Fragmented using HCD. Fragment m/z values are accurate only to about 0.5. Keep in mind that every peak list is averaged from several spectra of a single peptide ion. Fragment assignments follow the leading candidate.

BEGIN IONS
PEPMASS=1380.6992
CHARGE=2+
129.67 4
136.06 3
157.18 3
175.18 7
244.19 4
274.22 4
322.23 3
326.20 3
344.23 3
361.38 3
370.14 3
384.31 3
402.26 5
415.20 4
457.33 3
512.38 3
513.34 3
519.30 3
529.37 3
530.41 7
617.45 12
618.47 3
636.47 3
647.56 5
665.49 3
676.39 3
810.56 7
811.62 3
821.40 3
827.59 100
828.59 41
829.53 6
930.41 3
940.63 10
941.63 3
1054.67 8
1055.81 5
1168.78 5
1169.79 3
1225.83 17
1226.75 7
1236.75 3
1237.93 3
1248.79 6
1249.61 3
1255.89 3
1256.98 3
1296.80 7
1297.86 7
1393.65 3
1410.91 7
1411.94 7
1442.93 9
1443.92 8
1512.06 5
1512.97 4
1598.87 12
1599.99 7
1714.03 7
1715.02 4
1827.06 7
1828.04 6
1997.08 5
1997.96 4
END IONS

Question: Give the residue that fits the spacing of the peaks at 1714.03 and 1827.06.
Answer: The spacing comes out at 113.03. That corresponds to leucine or isoleucine (L/I), residue mass 113.08.

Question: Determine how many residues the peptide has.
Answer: Length: 28 residues.

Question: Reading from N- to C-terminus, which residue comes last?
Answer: R (arginine).

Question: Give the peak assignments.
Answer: y1+ at 175.18; y2+ at 274.22; y3+ at 402.26; y4+ at 530.41; y5+ at 617.45; y7+ at 827.59; y8+ at 940.63; y9+ at 1054.67; y10+ at 1168.78; y11+ at 1225.83; y12+ at 1296.80; y13+ at 1410.91; y15+ at 1598.87; y16+ at 1714.03; y17+ at 1827.06; y19+ at 1997.08; b3+ at 244.19; b7+ at 636.47; b10+ at 821.40; y3-H2O+ at 384.31; y4-H2O+ at 512.38; y7-NH3+ at 810.56; b8-NH3+ at 676.39; a8+ at 665.49; imm. Y at 136.06; y7-NH3+ isotope at 811.62; y7+ isotope at 828.59; y8+ isotope at 941.63; y9+ isotope at 1055.81; y10+ isotope at 1169.79; y11+ isotope at 1226.75; y12+ isotope at 1297.86; y13+ isotope at 1411.94; y15+ isotope at 1599.99; y16+ isotope at 1715.02; y17+ isotope at 1828.04; y19+ isotope at 1997.96

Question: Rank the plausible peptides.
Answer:
- GVSYASAGAGILDSTNAGNNIPLSQQVR	near certain, 99%

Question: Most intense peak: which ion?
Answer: The m/z 827.59 peak is y7+, meaning the last 7 residues (PLSQQVR), charge 1+.